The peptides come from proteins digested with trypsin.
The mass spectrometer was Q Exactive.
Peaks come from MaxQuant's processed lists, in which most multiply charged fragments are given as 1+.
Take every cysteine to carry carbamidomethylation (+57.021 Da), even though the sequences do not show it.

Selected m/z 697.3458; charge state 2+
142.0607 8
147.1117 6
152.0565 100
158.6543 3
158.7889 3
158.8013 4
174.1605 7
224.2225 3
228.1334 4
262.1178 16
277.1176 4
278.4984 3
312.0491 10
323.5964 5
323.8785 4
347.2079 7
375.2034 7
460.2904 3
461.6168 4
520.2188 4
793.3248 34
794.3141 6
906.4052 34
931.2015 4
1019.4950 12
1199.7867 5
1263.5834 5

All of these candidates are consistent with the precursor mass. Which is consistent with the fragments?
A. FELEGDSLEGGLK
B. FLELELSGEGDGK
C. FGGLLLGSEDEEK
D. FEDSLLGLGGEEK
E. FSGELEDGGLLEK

C, FGGLLLGSEDEEK.

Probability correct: 0.99
Explained peaks: y1 at 147.1117 | y4 at 520.2188 | y7 at 793.3248 | y8 at 906.4052 | y9 at 1019.4950 | b3 at 262.1178 | b4 at 375.2034 | a4 at 347.2079 | internal GGL at 228.1334